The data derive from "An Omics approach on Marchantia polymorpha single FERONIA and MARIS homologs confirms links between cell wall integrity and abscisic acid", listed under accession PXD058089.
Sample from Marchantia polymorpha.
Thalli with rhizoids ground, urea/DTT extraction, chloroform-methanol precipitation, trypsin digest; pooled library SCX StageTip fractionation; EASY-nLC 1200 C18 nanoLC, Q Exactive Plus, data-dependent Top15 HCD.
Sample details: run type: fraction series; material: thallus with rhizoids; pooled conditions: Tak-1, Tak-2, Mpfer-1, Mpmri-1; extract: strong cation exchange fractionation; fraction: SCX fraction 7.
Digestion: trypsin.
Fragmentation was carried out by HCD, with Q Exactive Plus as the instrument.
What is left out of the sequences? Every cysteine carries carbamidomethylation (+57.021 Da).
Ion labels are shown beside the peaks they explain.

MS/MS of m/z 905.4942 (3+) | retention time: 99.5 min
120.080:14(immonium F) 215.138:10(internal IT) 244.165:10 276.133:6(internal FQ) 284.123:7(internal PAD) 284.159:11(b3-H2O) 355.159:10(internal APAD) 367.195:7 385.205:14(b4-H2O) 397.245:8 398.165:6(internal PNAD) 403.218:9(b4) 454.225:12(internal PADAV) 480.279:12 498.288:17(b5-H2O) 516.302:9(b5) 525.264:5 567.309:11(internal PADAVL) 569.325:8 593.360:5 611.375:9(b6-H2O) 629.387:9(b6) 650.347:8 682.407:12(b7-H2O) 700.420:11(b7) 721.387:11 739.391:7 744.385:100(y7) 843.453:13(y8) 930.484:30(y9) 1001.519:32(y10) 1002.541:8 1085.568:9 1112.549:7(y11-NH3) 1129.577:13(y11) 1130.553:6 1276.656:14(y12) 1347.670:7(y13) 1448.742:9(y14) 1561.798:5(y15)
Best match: TSITLLAPADAVLTAFQASVPNADTVK (prob. 0.99)
Mods: none | Elemental formula: C121H200N30O40 | Monoisotopic mass: 2713.4538 Da | Share of listed intensity explained: 80% | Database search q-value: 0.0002 | Order not fixed by the main ion series: T1-T4, P8-V12, P21-K27